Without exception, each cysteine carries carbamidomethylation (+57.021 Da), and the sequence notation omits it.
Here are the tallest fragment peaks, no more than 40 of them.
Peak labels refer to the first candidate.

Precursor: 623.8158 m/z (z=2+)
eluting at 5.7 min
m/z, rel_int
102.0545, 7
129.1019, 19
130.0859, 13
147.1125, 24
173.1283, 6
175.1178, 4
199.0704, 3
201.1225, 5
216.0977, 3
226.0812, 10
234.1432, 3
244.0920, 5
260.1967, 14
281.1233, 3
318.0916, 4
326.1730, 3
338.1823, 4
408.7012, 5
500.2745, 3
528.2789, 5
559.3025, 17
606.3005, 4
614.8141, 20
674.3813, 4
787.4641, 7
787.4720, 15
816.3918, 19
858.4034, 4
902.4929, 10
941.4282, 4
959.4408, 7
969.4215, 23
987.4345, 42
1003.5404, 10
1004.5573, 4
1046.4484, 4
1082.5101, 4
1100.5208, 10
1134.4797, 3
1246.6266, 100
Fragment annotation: {"1246.63": "parent", "987.43": "b8", "147.11": "y1", "969.42": "b8-H2O", "614.81": "parent-H2O++", "129.10": "y1-H2O", "260.20": "y2", "130.09": "y1-NH3", "1003.54": "y8", "1100.52": "b9", "226.08": "b2-H2O", "902.49": "y7", "787.46": "y6", "959.44": "a8", "102.05": "a1", "244.09": "b2", "528.28": "int(LREE)", "1082.51": "b9-H2O", "674.38": "y5", "216.10": "a2", "500.27": "y4-H2O"}
Candidate sequences:
  ENTDLREEIK: very strong, 99%
Calculated monoisotopic mass: 1245.6201 Da
Precursor error: -2.4 ppm
Explained intensity: 75%
Bond coverage: 6 of 9
Measured neutral mass: 1245.617 Da

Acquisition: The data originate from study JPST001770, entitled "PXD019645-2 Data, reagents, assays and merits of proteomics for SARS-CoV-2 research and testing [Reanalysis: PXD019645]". Cleavage enzyme: trypsin. Data were collected on Orbitrap Fusion Lumos.